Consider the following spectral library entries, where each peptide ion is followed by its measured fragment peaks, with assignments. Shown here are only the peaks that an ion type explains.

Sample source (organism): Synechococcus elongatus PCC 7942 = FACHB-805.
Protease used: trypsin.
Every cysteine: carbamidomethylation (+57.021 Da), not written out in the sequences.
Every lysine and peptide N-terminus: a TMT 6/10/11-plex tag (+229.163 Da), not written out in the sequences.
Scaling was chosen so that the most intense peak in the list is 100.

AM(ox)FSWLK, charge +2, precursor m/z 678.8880
- (120.081, 9.83%) "Imm-F"
- (230.170, 72.57%) "tag ion"
- (273.213, 14.84%) "a1"
- (301.207, 19.95%) "b1"
- (376.276, 24.88%) "y1"
- (384.245, 6.21%) "b2-CH4SO"
- (489.360, 11.46%) "y2"
- (531.312, 4.61%) "b3-CH4SO"
- (618.345, 7.15%) "b4-CH4SO"
- (646.893, 100.00%) "prec-CH4SO++"
- (675.440, 8.13%) "y3"
- (762.473, 8.45%) "y4"
- (804.425, 8.13%) "b5-CH4SO"
- (909.539, 5.53%) "y5"
- (917.512, 5.02%) "b6-CH4SO"
- (992.578, 8.52%) "y6-CH4SO"
Est. probability: 0.99

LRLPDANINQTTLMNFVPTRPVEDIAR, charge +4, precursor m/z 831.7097
- (120.081, 37.78%) "Imm-F"
- (175.119, 90.24%) "y1"
- (230.171, 50.60%) "tag ion"
- (359.240, 100.00%) "y3"
- (412.764, 85.45%) "b5++"
- (505.304, 83.59%) "b7++"
- (561.846, 25.49%) "b8++"
- (577.320, 20.30%) "y10++"
- (595.413, 21.36%) "b3-NH3"
- (618.867, 49.07%) "b9++"
- (682.896, 34.97%) "b10++"
- (757.410, 26.80%) "y13++"
- (774.938, 24.66%) "b12-H2O++"
- (783.943, 19.90%) "b12++"
- (799.432, 26.66%) "y7"
- (822.928, 33.47%) "y14++"
- (824.519, 22.35%) "b5"
- (827.451, 26.17%) "prec-NH3++++"
- (827.703, 40.93%) "prec-NH3++++ M+1"
- (827.953, 30.40%) "prec-NH3++++ M+2"
- (840.486, 16.75%) "b13++"
- (879.473, 25.45%) "y15++"
- (929.997, 44.76%) "y16++"
- (980.521, 52.78%) "y17++"
- (992.575, 17.50%) "b7-NH3"
- (1009.600, 46.74%) "b7"
- (1044.550, 19.94%) "y18++"
- (1101.571, 42.57%) "y19++"
- (1136.608, 60.69%) "y10-NH3"
- (1250.654, 16.77%) "y22++"
Est. probability: 0.99

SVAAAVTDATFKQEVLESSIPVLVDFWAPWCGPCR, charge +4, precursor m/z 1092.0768
- (120.081, 19.95%) "Imm-F"
- (159.092, 18.99%) "Imm-W"
- (169.134, 37.77%) "int(PV-CO)"
- (175.119, 10.22%) "y1"
- (197.129, 51.37%) "int(PV)"
- (230.171, 25.24%) "tag ion"
- (310.213, 32.71%) "int(IPV)"
- (317.203, 8.55%) "b1"
- (416.271, 12.22%) "b2"
- (487.308, 15.47%) "b3"
- (489.225, 15.86%) "y4"
- (524.309, 21.08%) "int(PVLVD)"
- (558.346, 20.65%) "b4"
- (629.383, 40.97%) "b5"
- (649.255, 11.70%) "y5"
- (728.451, 27.59%) "b6"
- (810.972, 26.34%) "b12++"
- (875.001, 11.29%) "b13++"
- (915.361, 9.93%) "y7-NH3"
- (932.387, 100.00%) "y7"
- (939.523, 36.87%) "b14++"
- (944.526, 17.58%) "b8"
- (989.057, 37.08%) "b15++"
- (1003.425, 48.24%) "y8"
- (1045.600, 20.94%) "b16++"
- (1110.121, 21.98%) "b17++"
- (1153.637, 14.14%) "b18++"
- (1188.148, 40.89%) "b19-H2O++"
- (1189.504, 24.77%) "y9"
- (1197.154, 16.02%) "b19++"
- (1244.691, 18.92%) "b20-H2O++"
- (1336.574, 21.89%) "y10"
- (1451.601, 18.57%) "y11"
- (1550.669, 11.35%) "y12"
- (1859.876, 21.37%) "y15"
Est. probability: 0.90